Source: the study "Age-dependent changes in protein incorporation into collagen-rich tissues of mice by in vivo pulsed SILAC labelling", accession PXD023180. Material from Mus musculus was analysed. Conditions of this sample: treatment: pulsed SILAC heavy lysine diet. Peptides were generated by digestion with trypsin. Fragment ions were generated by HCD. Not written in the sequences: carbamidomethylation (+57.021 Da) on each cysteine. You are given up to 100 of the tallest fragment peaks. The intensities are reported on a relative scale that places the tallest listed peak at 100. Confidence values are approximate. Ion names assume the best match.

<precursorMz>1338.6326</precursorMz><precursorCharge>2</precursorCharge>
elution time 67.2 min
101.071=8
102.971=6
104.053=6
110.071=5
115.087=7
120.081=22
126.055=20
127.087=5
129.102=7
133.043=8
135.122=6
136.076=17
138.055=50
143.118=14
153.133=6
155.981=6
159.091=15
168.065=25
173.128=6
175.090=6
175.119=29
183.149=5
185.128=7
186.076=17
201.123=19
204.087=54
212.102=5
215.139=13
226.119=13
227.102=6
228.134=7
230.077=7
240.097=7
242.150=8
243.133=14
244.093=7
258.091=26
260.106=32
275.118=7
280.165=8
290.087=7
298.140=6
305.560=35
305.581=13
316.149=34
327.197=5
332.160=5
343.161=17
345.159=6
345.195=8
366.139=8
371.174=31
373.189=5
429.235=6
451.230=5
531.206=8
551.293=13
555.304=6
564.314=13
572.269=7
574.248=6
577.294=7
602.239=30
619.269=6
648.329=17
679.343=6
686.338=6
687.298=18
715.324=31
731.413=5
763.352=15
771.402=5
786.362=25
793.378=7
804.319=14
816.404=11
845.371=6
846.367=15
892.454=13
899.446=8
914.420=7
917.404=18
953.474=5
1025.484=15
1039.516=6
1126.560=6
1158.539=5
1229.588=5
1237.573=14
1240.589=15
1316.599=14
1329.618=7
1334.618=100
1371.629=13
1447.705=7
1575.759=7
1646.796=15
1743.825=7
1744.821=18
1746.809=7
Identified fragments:
- imm M, 104.053
- imm C(cam), 133.043
- y(1)-H2O, 135.122
- imm Y, 136.076
- y(1), 153.133
- b(2), 185.128
- internal IAG, 242.150
- y(3), 327.197
- internal LCA, 345.159
- internal PCL, 371.174
- internal PCLC, 531.206
- internal PPDYV, 572.269
- y(5), 577.294
- internal PCLCA, 602.239
- y(6), 648.329
- b(6), 686.338
- internal PPDYVD, 687.298
- internal PCLCAI, 715.324
- y(7), 763.352
- b(7), 846.367
- b(8), 917.404
- y(9), 1025.484
- b(11), 1158.539
- b(12), 1229.588
- y(11), 1237.573
- y(12)-H2O, 1316.599
- y(12), 1334.618
- y(13), 1447.705
- y(15), 1575.759
- y(16), 1646.796
Ranked matches:
1. IAMPCLCAIAGALPPDYVDASYSSK(+6) (confidence 0.90)
Calculated mass: 2675.2741 Da
Precursor error: -8.7 ppm
Backbone bonds with an ion: 16 of 24
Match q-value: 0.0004
Protein's organism: Mus musculus
Measured neutral mass: 2675.251 Da
Stretches of unproven order: I1-A2, M3-L6, P15-D16, Y17-V18, S21-Y22